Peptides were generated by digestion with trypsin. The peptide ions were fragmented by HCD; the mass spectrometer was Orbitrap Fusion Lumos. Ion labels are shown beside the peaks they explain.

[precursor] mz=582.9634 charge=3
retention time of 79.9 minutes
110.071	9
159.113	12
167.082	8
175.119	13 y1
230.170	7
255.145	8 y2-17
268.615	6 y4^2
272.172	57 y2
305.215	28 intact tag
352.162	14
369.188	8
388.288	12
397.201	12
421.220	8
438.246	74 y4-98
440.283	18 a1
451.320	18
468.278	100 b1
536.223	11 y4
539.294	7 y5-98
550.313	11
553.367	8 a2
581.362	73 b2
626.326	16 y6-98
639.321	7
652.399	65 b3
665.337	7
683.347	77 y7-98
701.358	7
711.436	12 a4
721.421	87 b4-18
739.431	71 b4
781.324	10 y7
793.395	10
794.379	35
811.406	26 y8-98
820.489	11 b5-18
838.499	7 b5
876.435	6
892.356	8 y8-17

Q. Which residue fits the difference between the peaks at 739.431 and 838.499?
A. Measured gap 99.068 versus residue mass 99.068: a match to valine (V).

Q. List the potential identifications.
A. [+304.2071]-YIASVQGSTPS[+79.9663]PR 99%

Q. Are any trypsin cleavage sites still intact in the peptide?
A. None.